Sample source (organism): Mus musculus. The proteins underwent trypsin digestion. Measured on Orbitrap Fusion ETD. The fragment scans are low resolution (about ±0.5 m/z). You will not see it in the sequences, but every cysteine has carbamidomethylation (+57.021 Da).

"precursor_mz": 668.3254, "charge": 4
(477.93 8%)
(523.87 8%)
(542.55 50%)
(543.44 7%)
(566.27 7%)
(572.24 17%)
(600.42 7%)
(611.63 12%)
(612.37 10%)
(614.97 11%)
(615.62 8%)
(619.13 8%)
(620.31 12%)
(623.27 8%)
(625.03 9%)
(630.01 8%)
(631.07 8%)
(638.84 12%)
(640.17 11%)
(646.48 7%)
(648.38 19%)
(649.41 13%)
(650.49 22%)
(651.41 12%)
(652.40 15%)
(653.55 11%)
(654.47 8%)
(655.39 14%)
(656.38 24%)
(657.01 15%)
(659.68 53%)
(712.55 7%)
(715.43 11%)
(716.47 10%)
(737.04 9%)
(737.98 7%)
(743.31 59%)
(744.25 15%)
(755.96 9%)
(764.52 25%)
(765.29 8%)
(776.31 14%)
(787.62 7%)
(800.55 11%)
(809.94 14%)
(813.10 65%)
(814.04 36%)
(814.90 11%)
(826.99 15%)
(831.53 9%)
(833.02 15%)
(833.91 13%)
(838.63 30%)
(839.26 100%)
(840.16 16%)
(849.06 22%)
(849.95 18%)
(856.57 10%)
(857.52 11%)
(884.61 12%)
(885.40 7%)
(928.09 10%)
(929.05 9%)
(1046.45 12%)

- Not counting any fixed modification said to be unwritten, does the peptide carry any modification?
  No, there is none to report.

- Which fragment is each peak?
  764.52,y12 2+
813.10,y13 2+ +P
856.57,y14 2+ +S
743.31,y18 3+
1046.45,b10
523.87,b10 2+
572.24,b11 2+ +P
542.55,y13 3+ or y8 2+

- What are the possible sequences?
  GVSTVFHCASPPPYSNNKELFYR
Match probability: 0.98

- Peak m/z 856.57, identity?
  The signal at m/z 856.57 corresponds to y14 2+, namely the last 14 residues (SPPPYSNNKELFYR), charge 2+.

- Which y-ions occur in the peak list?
  y12, y13, y14 and y18.

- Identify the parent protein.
  Sterol-4-alpha-carboxylate 3-dehydrogenase, decarboxylating (Nsdhl, Q9R1J0), residues 86 to 108.

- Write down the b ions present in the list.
  b10 and b11.